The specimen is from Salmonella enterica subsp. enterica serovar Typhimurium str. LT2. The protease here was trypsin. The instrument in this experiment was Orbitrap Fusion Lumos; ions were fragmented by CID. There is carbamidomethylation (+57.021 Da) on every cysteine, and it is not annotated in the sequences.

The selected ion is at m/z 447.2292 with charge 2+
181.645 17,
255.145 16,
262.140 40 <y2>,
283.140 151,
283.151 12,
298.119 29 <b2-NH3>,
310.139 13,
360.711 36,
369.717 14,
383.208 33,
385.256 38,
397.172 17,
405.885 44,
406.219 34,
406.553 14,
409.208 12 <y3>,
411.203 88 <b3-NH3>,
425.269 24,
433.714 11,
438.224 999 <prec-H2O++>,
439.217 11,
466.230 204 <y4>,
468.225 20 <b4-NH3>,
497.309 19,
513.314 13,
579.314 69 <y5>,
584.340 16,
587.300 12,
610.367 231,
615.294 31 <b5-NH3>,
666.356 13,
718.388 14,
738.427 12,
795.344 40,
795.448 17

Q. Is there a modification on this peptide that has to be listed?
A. No modification to report.

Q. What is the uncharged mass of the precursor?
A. 892.444 Da [(m/z − 1.00728) × 2].

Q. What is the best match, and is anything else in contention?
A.
* QWIGFDK [0.99]

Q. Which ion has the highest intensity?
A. m/z 438.224 = prec-H2O++; the whole peptide after loss of water.

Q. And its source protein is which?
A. Small heat shock protein IbpB (ibpB, Q8ZL03, Salmonella typhimurium), residues 12 to 18; the same sequence is also encoded elsewhere (other genes: 3).